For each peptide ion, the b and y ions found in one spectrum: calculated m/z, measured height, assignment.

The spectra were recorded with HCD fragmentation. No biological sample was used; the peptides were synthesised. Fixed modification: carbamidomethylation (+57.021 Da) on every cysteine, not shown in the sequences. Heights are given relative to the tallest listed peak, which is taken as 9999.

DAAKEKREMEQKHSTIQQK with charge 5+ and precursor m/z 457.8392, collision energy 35
386.203 = 9999 b4 / 147.113 = 4751 y1 / 187.071 = 4250 b2 / 590.625 = 3249 b15+++ / 403.230 = 2876 y3 /
464.746 = 2624 b8++ / 628.320 = 2250 b16+++ / 275.171 = 1999 y2 / 421.230 = 1999 y7++ / 633.995 = 1999 y15+++ /
704.394 = 1750 y6 / 594.788 = 1625 b10++ / 515.246 = 1250 b5 / 527.932 = 1000 b13+++ / 530.266 = 1000 b9++ /
485.277 = 875 y8++ / 617.362 = 875 y5 / 258.108 = 750 b3 / 722.864 = 750 b12++ / 548.283 = 625 y13+++ /
676.693 = 625 y16+++ / 400.225 = 500 b7++ / 658.817 = 500 b11++ / 671.006 = 500 b17+++ / 258.661 = 375 y4++ /
453.235 = 375 y11+++ / 496.249 = 375 y12+++ / 202.119 = 250 y3++ / 309.184 = 250 y5++ / 366.540 = 125 y9+++

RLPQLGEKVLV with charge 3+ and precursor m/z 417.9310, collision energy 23
495.304 = 9999 b4 / 644.398 = 5698 y6 / 511.311 = 4099 b9++ / 270.192 = 3401 b2 / 567.853 = 2800 b10++ /
118.086 = 2700 y1 / 248.156 = 2099 b4++ / 757.482 = 1999 y7 / 608.388 = 1200 b5 / 587.376 = 1100 y5 /
794.452 = 1000 b7 / 458.334 = 700 y4 / 231.170 = 600 y2 / 922.547 = 600 b8 / 184.126 = 500 b3++ /
304.698 = 400 b5++ / 367.245 = 400 b3 / 461.777 = 400 b8++ / 322.703 = 300 y6++ / 333.208 = 300 b6++ /
665.409 = 300 b6 / 379.245 = 200 y7++ / 491.800 = 200 y9++

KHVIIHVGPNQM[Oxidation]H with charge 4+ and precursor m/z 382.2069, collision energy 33
364.732 = 9999 b6++ / 156.077 = 9198 y1 / 365.230 = 5400 b3 / 442.777 = 3601 b8++ / 350.148 = 3000 y6++ /
266.161 = 1899 b2 / 303.112 = 1700 y2 / 295.520 = 1000 b8+++ / 414.266 = 800 b7++ / 591.398 = 700 b5 /
728.457 = 700 b6 / 478.314 = 600 b4 / 545.214 = 600 y4 / 491.303 = 500 b9++ / 548.325 = 500 b10++ /
243.490 = 400 b6+++ / 321.637 = 400 y5++ / 431.171 = 400 y3 / 276.513 = 200 b7+++ / 699.288 = 200 y6 /
133.584 = 100 b2++

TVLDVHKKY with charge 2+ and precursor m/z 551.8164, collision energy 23
902.509 = 9999 y7 / 461.279 = 9701 b8++ / 451.758 = 8197 y7++ / 201.123 = 6098 b2 / 789.425 = 3601 y6 /
310.176 = 1899 y2 / 674.398 = 1600 y5 / 793.457 = 1600 b7 / 575.330 = 1400 y4 / 429.234 = 1100 b4 /
314.207 = 1000 b3 / 438.271 = 1000 y3 / 501.293 = 1000 y8++ / 182.081 = 800 y1 / 665.362 = 700 b6 /
528.303 = 400 b5 / 921.552 = 300 b8

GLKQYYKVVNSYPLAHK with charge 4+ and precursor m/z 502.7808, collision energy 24
565.346 = 9999 y5 / 640.854 = 5698 b11++ / 283.176 = 3601 y5++ / 597.338 = 1200 b10++ / 468.293 = 700 y4 /
722.385 = 700 b12++ / 427.571 = 600 b11+++ / 355.209 = 500 y3 / 753.393 = 500 b6 / 284.172 = 400 y2 /
419.243 = 400 y11+++ / 590.330 = 400 b5 / 540.316 = 300 b9++ / 613.337 = 300 y15+++ / 299.208 = 200 b3 /
364.708 = 200 y6++ / 398.561 = 200 b10+++ / 147.113 = 100 y1 / 171.113 = 100 b2 / 490.782 = 100 b8++ /
628.362 = 100 y11++

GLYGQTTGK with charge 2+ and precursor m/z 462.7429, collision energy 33
591.310 = 9999 y6 / 754.373 = 7001 y7 / 406.230 = 3501 y4 / 305.182 = 3000 y3 / 204.134 = 1800 y2 /
171.113 = 1600 b2 / 534.288 = 1100 y5 / 377.690 = 1000 y7++ / 147.113 = 600 y1 / 334.176 = 200 b3

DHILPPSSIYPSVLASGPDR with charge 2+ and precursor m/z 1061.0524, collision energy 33
366.177 = 9999 b3 / 253.093 = 6899 b2 / 821.925 = 4199 y16++ / 1642.844 = 2900 y16 / 479.261 = 2700 b4 /
998.527 = 1100 y10 / 1161.590 = 800 y11 / 1545.791 = 600 y15 / 175.119 = 300 y1 / 602.289 = 300 y6 /
715.373 = 300 y7 / 773.399 = 300 y15++ / 814.442 = 300 y8 / 1361.706 = 300 y13 / 1448.738 = 300 y14 /
1755.928 = 300 y17 / 444.220 = 200 y4 / 531.252 = 200 y5 / 1274.674 = 200 y12

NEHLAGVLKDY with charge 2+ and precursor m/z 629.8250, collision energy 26
539.288 = 9999 b10++ / 508.282 = 5600 y9++ / 834.447 = 5200 b8 / 721.363 = 3701 b7 / 765.414 = 3200 y7 /
381.152 = 3000 b3 / 425.203 = 3000 y3 / 494.236 = 2900 b4 / 565.273 = 2099 b5 / 297.108 = 1999 y2 /
878.498 = 1999 y8 / 538.287 = 1899 y4 / 694.377 = 1800 y6 / 622.294 = 1700 b6 / 1015.557 = 1200 y9 /
962.542 = 1100 b9 / 182.081 = 700 y1 / 244.093 = 700 b2 / 481.775 = 600 b9++ / 572.803 = 500 y10++ /
637.356 = 200 y5 / 1077.569 = 200 b10

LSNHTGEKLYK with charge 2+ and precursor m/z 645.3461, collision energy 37
310.176 = 9999 y2 / 147.113 = 7900 y1 / 838.467 = 5600 y7 / 737.419 = 3501 y6 / 739.337 = 3401 b7 /
553.273 = 2900 b5 / 867.432 = 2900 b8 / 488.267 = 2500 y8++ / 588.804 = 2400 y10++ / 423.260 = 2300 y3 /
452.225 = 1800 b4 / 975.526 = 1800 y8 / 551.355 = 1700 y4 / 434.220 = 1300 b8++ / 201.123 = 1200 b2 /
545.288 = 1100 y9++ / 980.516 = 1000 b9 / 490.762 = 900 b9++ / 1143.579 = 800 b10 / 315.166 = 700 b3 /
610.294 = 700 b6 / 680.398 = 400 y5 / 1089.569 = 400 y9 / 1176.601 = 300 y10

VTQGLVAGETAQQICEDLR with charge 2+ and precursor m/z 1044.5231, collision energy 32
288.203 = 9999 y2 / 1490.690 = 6440 y13 / 1419.653 = 5932 y12 / 499.287 = 4914 b5 / 386.203 = 4238 b4 /
692.303 = 4067 y5 / 1233.589 = 3388 y10 / 1132.542 = 2373 y9 / 1589.759 = 2373 y14 / 805.387 = 2203 y6 /
175.119 = 2033 y1 / 933.446 = 2033 y7 / 1061.504 = 2033 y8 / 403.230 = 1526 y3 / 1362.632 = 1356 y11 /
201.123 = 1017 b2 / 598.356 = 1017 b6 / 329.182 = 847 b3 / 532.273 = 847 y4 / 1702.843 = 508 y15 /
669.393 = 339 b7 / 855.457 = 339 b9 / 956.505 = 339 b10 / 1027.542 = 339 b11

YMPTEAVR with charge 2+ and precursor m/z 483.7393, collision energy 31
672.367 = 9999 y6 / 336.687 = 3798 y6++ / 575.315 = 2900 y5 / 474.267 = 1500 y4 / 345.224 = 700 y3 /
175.119 = 600 y1 / 295.111 = 300 b2 / 803.408 = 200 y7